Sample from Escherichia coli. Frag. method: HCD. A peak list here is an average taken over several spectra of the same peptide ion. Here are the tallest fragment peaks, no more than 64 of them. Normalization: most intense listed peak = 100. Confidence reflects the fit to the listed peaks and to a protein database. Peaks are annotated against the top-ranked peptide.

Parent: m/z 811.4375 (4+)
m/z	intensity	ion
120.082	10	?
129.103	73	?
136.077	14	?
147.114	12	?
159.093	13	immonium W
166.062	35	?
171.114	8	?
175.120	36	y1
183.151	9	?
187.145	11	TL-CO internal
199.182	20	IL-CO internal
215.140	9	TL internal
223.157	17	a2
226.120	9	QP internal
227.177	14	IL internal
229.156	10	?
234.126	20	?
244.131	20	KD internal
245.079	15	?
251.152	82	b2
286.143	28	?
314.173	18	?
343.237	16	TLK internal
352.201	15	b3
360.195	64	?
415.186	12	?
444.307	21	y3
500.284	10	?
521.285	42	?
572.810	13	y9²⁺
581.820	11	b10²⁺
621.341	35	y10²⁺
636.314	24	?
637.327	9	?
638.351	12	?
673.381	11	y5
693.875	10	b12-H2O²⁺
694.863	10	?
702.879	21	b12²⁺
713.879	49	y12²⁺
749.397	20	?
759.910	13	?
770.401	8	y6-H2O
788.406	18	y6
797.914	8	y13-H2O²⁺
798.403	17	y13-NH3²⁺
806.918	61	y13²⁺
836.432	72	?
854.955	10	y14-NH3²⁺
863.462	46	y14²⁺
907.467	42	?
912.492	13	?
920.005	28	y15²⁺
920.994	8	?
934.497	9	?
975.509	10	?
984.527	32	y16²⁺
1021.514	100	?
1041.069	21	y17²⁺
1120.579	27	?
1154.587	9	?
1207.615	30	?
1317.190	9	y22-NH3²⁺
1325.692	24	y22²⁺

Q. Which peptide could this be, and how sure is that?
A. IHTLKPTQNELEILWGQPIKDDNDRIR
Reliability: high
Next best: none in contention

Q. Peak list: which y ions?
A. y1, y3, y5, y6, y9, y10, y12, y13, y14, y15, y16, y17 and y22.

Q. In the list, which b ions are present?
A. b2, b3, b10 and b12.